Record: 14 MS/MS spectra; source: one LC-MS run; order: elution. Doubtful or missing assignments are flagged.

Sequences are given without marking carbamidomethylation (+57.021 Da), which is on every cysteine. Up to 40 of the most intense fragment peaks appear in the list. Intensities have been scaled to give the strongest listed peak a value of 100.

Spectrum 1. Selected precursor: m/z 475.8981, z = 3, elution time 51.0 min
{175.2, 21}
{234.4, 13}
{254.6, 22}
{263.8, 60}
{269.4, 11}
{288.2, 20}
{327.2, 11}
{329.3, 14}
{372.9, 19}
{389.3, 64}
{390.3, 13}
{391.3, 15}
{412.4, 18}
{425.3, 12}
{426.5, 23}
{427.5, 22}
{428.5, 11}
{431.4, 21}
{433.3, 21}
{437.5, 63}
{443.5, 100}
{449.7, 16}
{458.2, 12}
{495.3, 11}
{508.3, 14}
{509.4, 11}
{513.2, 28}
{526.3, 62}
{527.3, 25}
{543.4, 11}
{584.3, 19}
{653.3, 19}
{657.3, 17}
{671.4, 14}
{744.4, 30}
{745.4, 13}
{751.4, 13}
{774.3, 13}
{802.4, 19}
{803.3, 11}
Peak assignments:
175.2	y1
263.8	y4++
288.2	y2
372.9	y6++
389.3	y3
390.3	y3 13C
443.5	prec-H3PO4+++
513.2	b5-H3PO4
526.3	y4
527.3	y4 13C
584.3	b6-H3PO4
657.3	y5
744.4	y6
745.4	y6 13C
802.4	b8-H3PO4
803.3	b8-H3PO4 13C
Candidates, best first:
* RVSST(+79.97)ASMHTLR	tentative
* RVSS(+79.97)TASMHTLR	speculative
* RVS(+79.97)STASMHTLR	speculative
Same sequence; the site is what is uncertain.
Protein: Serine/threonine-protein kinase TDA1 (TDA1, Q03533) | Residues: 377-388

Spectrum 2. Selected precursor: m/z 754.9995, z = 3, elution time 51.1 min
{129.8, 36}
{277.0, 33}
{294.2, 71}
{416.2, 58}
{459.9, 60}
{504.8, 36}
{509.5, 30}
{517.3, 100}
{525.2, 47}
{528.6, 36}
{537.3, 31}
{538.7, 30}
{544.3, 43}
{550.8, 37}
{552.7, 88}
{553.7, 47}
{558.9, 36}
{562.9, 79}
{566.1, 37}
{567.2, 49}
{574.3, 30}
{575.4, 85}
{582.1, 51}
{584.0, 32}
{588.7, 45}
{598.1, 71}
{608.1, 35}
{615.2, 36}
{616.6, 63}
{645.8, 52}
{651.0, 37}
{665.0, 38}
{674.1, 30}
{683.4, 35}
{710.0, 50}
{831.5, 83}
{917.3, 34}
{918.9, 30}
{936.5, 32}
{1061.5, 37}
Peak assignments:
294.2	b2
517.3	b9++
552.7	b10++
674.1	b20-H3PO4+++
917.3	y9-H3PO4
Candidates, best first:
* HRPGDIENNAGSS(+79.97)PDSATTEK	speculative
* HRPGDIENNAGSSPDS(+79.97)ATTEK	speculative
* HRPGDIENNAGSSPDSAT(+79.97)TEK	speculative
* HRPGDIENNAGSSPDSATT(+79.97)EK	speculative
Same sequence; the site is what is uncertain.
Protein: ATP-dependent permease PDR15 (PDR15, Q04182) | Residues: 836-856

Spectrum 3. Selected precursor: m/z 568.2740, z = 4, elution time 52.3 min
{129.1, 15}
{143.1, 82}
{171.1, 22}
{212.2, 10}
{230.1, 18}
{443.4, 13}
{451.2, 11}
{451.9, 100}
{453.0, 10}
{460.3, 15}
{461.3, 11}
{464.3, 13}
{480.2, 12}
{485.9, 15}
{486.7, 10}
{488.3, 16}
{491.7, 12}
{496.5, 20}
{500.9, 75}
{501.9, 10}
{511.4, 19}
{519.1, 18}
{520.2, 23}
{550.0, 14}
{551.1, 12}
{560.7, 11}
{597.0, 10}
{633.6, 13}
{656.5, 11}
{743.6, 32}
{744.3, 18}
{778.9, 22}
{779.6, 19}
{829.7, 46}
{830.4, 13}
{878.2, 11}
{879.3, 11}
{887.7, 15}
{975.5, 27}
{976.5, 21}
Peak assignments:
129.1	y1-H2O
143.1	a2
171.1	b2
464.3	y4
488.3	y9++
511.4	b11-H2O++
520.2	b11++
743.6	y15-H3PO4++
744.3	b8
778.9	y16-H3PO4++
829.7	y17-H3PO4++
830.4	b17-H2O++
878.2	y8 or y17++
975.5	y9
976.5	y9 13C
Candidates, best first:
* AVDNDTAGS(+79.97)AGKKPLATESTEK	fair

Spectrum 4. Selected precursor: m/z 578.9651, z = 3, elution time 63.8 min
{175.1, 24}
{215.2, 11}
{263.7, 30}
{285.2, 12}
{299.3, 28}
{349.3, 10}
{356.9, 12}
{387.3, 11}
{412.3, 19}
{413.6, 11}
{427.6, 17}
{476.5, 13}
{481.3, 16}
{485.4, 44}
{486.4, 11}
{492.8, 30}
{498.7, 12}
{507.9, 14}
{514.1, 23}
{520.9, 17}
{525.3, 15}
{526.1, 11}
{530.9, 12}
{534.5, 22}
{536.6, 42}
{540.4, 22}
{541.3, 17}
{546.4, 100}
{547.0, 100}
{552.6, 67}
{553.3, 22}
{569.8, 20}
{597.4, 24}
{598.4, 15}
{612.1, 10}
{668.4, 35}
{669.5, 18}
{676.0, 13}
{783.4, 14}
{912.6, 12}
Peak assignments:
175.1	y1
263.7	b5-H3PO4++
299.3	b6-H3PO4++ or y5++
387.3	y3
412.3	b7++
476.5	b8++
485.4	b9-H3PO4++
520.9	y9++ or b10-H3PO4++
525.3	b9-H2O++
534.5	b9++
546.4	prec-H3PO4+++
569.8	b10++ or b11-H3PO4++
597.4	y5
668.4	y6
669.5	y6 13C
783.4	y7
912.6	y8
Candidates, best first:
* GRRS(+79.97)SAQEDAPIVIR	tentative
* GRRSS(+79.97)AQEDAPIVIR	tentative
Same sequence; the site is what is uncertain.
Protein: Bromodomain-containing factor 1 (BDF1, P35817) | Residues: 266-280

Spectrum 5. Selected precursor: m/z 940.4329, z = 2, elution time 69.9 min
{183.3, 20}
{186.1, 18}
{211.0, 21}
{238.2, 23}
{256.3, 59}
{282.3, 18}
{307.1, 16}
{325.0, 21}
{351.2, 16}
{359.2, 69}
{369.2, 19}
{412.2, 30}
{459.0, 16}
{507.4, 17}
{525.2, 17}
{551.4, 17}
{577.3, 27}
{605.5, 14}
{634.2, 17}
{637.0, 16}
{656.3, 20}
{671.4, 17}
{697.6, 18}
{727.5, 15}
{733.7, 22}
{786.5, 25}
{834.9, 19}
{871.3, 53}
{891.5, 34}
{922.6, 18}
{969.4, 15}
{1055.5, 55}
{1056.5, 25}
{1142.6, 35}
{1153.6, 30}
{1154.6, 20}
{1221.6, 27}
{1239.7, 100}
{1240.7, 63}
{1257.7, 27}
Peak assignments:
183.3	a2
211.0	b2
282.3	b3
351.2	b4-H2O
359.2	y3
369.2	b4
525.2	b6-H2O
577.3	y11++
727.5	b8
786.5	y17-H3PO4++
834.9	y18-H3PO4++
871.3	y9-H3PO4
891.5	prec-H3PO4++
969.4	y9
1055.5	y11-H3PO4
1142.6	y12-H3PO4
1153.6	y11
1154.6	y11 13C
1239.7	y13-H3PO4
Candidates, best first:
* LPASSSPSPSPTSSAS(+79.97)PSR	fair
* LPASSSPSPSPTSS(+79.97)ASPSR	speculative
* LPASSSPSPSPTS(+79.97)SASPSR	speculative
Same sequence; the site is what is uncertain.
Protein: GLC7-interacting protein 4 (GIP4, P39732) | Residues: 457-475

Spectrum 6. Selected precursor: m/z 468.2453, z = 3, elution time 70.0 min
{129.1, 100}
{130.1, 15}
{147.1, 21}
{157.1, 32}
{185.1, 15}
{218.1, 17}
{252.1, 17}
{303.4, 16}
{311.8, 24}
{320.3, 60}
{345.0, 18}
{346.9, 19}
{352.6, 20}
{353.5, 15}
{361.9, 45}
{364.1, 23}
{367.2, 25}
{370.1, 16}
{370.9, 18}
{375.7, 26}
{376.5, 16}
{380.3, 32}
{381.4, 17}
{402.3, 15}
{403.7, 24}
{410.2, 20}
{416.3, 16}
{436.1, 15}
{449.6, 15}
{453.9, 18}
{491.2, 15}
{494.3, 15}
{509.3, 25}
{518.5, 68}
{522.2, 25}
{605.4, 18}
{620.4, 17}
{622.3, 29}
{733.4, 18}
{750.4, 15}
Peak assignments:
129.1	a2 or y1-H2O
147.1	y1
157.1	b2
218.1	y2
252.1	b3-H2O
303.4	y8+++
361.9	b7++
367.2	b4
376.5	y7++
416.3	y4
494.3	b9++
518.5	y10-H3PO4++ or y9++
Candidates, best first:
* GVIPERAPS(+79.97)PTAK	firm
Theoretical neutral mass: 1401.7017 Da | Protein: Phosducin-like protein 2 (PLP2, Q12017) | Residues: 27-39

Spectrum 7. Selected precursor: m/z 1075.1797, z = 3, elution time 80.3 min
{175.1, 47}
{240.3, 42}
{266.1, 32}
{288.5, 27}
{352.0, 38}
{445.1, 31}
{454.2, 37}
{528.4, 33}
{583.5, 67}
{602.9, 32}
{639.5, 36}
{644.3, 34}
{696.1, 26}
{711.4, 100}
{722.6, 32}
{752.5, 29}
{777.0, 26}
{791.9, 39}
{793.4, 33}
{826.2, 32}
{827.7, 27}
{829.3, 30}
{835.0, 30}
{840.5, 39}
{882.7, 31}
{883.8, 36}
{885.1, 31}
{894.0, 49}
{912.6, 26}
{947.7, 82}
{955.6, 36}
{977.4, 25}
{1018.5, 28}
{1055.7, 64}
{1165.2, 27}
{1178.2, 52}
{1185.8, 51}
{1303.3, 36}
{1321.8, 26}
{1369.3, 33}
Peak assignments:
175.1	y1
288.5	y2
528.4	y9++
711.4	y6
840.5	y7
883.8	y16++
885.1	b17++
1055.7	y9
Candidates, best first:
* TSNSDGSSTS(+79.97)PVEKPITGDVETNEPTKPIR	tentative
* TSNS(+79.97)DGSSTSPVEKPITGDVETNEPTKPIR	speculative
* TS(+79.97)NSDGSSTSPVEKPITGDVETNEPTKPIR	speculative
* TSNSDGS(+79.97)STSPVEKPITGDVETNEPTKPIR	speculative
Same sequence; the site is what is uncertain.

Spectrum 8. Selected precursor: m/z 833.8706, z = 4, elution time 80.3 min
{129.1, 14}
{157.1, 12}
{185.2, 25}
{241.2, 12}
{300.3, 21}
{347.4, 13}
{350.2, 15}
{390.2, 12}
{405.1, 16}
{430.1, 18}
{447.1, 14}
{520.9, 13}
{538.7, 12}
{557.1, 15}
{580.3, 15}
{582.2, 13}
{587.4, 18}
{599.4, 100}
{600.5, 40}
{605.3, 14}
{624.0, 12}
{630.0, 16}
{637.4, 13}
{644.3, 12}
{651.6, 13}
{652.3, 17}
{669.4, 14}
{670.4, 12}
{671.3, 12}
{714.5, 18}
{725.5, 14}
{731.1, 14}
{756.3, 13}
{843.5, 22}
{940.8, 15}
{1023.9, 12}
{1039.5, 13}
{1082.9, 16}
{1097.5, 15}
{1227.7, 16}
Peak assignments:
157.1	a2 or y1-H2O
185.2	b2
300.3	y5++
557.1	b11-H3PO4++
599.4	y5
600.5	y5 13C
644.3	y11++
714.5	y6
843.5	y7
940.8	y16++
1023.9	b18++
Candidates, best first:
* AIRS(+79.97)GNEEESGNEQVNHNDEAEEDPLLTR	tentative
* AIRSGNEEES(+79.97)GNEQVNHNDEAEEDPLLTR	tentative
Same sequence; the site is what is uncertain.
Protein: Palmitoyltransferase AKR1 (AKR1, P39010) | Residues: 48-76

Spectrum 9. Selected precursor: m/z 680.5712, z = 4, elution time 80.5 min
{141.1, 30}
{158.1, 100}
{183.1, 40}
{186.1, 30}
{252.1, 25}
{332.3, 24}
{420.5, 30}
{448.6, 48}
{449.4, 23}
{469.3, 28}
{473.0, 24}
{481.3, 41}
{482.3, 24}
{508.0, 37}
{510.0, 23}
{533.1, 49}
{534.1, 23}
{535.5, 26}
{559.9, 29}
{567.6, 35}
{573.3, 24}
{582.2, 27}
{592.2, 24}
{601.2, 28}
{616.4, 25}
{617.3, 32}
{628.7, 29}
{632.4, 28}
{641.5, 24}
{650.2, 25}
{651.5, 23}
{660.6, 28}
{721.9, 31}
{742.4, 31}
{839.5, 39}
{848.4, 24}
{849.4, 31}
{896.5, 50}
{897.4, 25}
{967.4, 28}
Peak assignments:
158.1	a2
186.1	b2
332.3	y3
420.5	y8++
469.3	y4
533.1	y11++
616.4	b11++ or y12++
660.6	y14-H3PO4++
742.4	y7
839.5	y8
896.5	y9
897.4	y9 13C
967.4	y10
Candidates, best first:
* NAPLDSKDENFASVS(+79.97)PAGPSSVHNAK	good
* NAPLDSKDENFAS(+79.97)VSPAGPSSVHNAK	speculative
Same sequence; the site is what is uncertain.
Theoretical neutral mass: 2718.2287 Da | Protein: Transcription regulatory protein SNF2 (SNF2, P22082) | Residues: 344-369

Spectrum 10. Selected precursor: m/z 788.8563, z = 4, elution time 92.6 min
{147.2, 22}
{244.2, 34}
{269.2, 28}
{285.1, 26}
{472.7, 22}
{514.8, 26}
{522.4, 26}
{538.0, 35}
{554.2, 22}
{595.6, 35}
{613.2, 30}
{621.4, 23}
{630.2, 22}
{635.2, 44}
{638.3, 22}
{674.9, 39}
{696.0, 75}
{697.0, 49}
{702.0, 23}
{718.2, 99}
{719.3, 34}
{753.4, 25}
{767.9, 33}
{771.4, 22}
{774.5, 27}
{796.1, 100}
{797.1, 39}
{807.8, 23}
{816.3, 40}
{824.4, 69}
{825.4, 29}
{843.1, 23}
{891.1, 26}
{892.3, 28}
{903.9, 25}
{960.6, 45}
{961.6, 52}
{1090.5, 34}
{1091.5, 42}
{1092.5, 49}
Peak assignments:
147.2	y1
244.2	y2
554.2	y5-NH3
595.6	y10++
635.2	b5-H3PO4
674.9	b11++
696.0	y12++
796.1	y14++
807.8	y22+++
816.3	b6-H2O or b14-H2O++
824.4	y7
960.6	y17++
961.6	y8
1090.5	y9
Candidates, best first:
* S(+79.97)RES(+79.97)ITPNGMDDVSISNVEHPRPTEPK	fair
* S(+79.97)RESIT(+79.97)PNGMDDVSISNVEHPRPTEPK	speculative
* SRES(+79.97)IT(+79.97)PNGMDDVSISNVEHPRPTEPK	speculative
Same sequence; the site is what is uncertain.
Protein: Adenylate cyclase (CYR1, P08678) | Residues: 75-101

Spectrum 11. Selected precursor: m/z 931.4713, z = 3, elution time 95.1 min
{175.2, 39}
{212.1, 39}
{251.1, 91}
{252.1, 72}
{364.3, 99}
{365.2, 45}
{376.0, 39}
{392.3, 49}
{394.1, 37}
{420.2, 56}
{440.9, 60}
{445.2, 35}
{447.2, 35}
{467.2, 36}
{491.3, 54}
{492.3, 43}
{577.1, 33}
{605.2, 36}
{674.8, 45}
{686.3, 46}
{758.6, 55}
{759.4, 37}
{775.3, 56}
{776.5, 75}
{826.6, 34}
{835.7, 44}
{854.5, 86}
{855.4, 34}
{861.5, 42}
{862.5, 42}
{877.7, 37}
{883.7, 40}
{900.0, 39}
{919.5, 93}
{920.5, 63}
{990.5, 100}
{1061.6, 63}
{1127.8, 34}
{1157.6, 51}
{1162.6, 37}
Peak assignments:
175.2	y1
251.1	b2
364.3	b3
392.3	b7++
775.3	y9
854.5	b8
855.4	b8 13C
862.5	y10
919.5	y11
920.5	y11 13C
990.5	y12
1061.6	y13
1162.6	y14
Candidates, best first:
* IHLPPPQAPAVSS(+79.97)PGTTAAGSGAGTGSGIR	fair
* IHLPPPQAPAVS(+79.97)SPGTTAAGSGAGTGSGIR	speculative
Same sequence; the site is what is uncertain.
Protein: Transcriptional regulatory protein UME6 (UME6, P39001) | Residues: 217-246

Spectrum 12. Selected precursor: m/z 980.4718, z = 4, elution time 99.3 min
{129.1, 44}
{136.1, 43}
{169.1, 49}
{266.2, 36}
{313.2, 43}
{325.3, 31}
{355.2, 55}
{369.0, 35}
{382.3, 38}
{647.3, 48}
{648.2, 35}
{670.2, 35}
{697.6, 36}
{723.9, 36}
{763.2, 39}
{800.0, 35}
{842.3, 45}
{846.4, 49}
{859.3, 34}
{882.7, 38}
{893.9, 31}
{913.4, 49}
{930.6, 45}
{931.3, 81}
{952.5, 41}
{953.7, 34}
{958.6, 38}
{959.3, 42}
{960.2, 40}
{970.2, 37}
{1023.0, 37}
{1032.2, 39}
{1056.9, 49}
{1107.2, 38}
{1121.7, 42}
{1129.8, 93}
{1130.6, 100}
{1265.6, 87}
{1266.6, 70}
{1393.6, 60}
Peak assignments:
129.1	y1-H2O
136.1	imm Y
952.5	y9
1107.2	b21-H2O++
1265.6	y12
1266.6	y12 13C
1393.6	y13
Candidates, best first:
* ASLDYDPSVPNTSYAPVQSAS(+79.97)PVVKPTDNTSSSSNKK	tentative
* ASLDYDPSVPNTSYAPVQS(+79.97)ASPVVKPTDNTSSSSNKK	speculative
Same sequence; the site is what is uncertain.

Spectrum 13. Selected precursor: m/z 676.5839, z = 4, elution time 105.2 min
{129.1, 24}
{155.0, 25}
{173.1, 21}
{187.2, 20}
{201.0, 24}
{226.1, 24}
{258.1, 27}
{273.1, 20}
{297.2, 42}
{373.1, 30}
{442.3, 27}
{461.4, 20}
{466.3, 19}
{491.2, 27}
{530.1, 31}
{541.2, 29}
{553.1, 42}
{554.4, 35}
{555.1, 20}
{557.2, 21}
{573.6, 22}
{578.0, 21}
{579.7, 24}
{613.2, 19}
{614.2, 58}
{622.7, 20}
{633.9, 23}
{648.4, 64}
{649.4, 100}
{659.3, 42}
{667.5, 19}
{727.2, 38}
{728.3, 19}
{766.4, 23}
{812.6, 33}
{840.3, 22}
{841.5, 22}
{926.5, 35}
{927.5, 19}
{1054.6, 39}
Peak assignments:
129.1	y1-H2O
187.2	b2
442.3	y4
554.4	b5
557.2	y5
614.2	y6
727.2	y7
728.3	y7 13C
840.3	y8
1054.6	y10
Candidates, best first:
* VSLSS(+79.97)PKSPQENDTVVDILGDAHSK	tentative
* VSLSSPKS(+79.97)PQENDTVVDILGDAHSK	speculative
* VSLS(+79.97)SPKSPQENDTVVDILGDAHSK	speculative
* VSLSSPKSPQENDT(+79.97)VVDILGDAHSK	speculative
Same sequence; the site is what is uncertain.
Protein: ADP-ribosylation factor-binding protein GGA1 (GGA1, Q06336) | Residues: 371-395

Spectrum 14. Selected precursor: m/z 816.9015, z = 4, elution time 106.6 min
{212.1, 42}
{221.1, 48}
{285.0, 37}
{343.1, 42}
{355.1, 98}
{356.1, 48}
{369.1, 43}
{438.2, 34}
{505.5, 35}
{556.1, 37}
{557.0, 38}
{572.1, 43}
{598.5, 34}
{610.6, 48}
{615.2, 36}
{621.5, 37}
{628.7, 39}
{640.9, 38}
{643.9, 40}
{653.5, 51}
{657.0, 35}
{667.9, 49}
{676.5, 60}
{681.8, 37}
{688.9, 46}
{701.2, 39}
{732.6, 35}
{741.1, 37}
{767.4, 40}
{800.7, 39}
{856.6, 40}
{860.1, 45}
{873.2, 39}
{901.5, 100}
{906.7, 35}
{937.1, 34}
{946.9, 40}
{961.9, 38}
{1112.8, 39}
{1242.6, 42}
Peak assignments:
676.5	b6
906.7	y19-H3PO4++ or y18++
1242.6	b12
Candidates, best first:
* LNLHPTPTPGTIIPNPDSS(+79.97)PSSGSPTSSAAQR	speculative
* LNLHPTPTPGTIIPNPDSSPSSGS(+79.97)PTSSAAQR	speculative
* LNLHPTPTPGTIIPNPDSSPS(+79.97)SGSPTSSAAQR	speculative
* LNLHPTPTPGTIIPNPDSSPSSGSPTSS(+79.97)AAQR	speculative
Same sequence; the site is what is uncertain.

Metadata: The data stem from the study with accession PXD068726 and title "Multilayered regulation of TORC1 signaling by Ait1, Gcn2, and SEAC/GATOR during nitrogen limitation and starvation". The sample was prepared from Saccharomyces cerevisiae. The study examines how the TORC1 regulators Ait1, Gcn2 and SEAC/GATOR tune TORC1 signalling in budding yeast as cells shift from glutamine to proline medium and then to complete nitrogen starvation. Phosphoproteomics, with total protein measured from the enrichment flow-through, is compared across mutant strains and nitrogen conditions. The protease here was trypsin. These spectra were measured on Orbitrap Fusion Lumos. The fragment scans are low resolution (about ±0.5 m/z).